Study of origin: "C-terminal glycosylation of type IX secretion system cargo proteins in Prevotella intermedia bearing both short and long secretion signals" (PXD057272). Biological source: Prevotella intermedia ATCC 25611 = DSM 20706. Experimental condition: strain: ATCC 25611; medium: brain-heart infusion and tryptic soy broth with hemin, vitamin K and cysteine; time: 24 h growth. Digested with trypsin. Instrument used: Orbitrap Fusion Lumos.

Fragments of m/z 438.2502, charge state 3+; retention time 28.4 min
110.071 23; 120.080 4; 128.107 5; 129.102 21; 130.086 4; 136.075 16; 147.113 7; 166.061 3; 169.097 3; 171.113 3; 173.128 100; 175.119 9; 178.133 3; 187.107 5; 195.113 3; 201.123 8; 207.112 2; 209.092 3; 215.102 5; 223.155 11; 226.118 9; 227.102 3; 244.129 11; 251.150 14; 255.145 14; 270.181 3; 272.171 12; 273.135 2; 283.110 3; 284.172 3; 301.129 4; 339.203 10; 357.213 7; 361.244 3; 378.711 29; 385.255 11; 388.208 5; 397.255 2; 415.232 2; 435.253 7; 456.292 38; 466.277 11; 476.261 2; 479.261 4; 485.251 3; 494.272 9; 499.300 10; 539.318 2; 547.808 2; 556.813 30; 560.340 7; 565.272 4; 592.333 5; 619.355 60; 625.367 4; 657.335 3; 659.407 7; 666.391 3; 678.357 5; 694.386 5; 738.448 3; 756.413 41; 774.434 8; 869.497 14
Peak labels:
| m/z | ion |
|---|---|
| 175.119 | y1 +R |
| 272.171 | y2 +P |
| 385.255 | y3 +L |
| 456.292 | y4 +A |
| 619.355 | y5 +Y |
| 756.413 | y6 +H |
| 378.711 | y6^2 |
| 869.497 | y7 +L |
| 435.253 | y7^2 |
| 499.300 | y8^2 +K |
| 556.813 | y9^2 +D |
| 201.123 | b2 +SI |
| 694.386 | b6 |
| 255.145 | y2-NH3 |
| 547.808 | y9-H2O^2 |
| 539.318 | b5-H2O |
| 173.128 | a2 |
| 666.391 | a6 |
| 223.155 | LH-CO internal |
| 244.129 | DK internal |
| 251.150 | LH internal |
| 273.135 | HY-CO internal |
| 301.129 | HY internal |
| 357.213 | IDK internal |
| 485.251 | LHYA internal |
| 494.272 | DKLH internal |
| 110.071 | immonium H |
| 136.075 | immonium Y |
Proposed sequence: SIDKLHYALPR - very high
PTMs: none
Bond coverage: 9 of 10
Precursor neutral mass: 1311.729 Da
Order taken from the database: S1-I2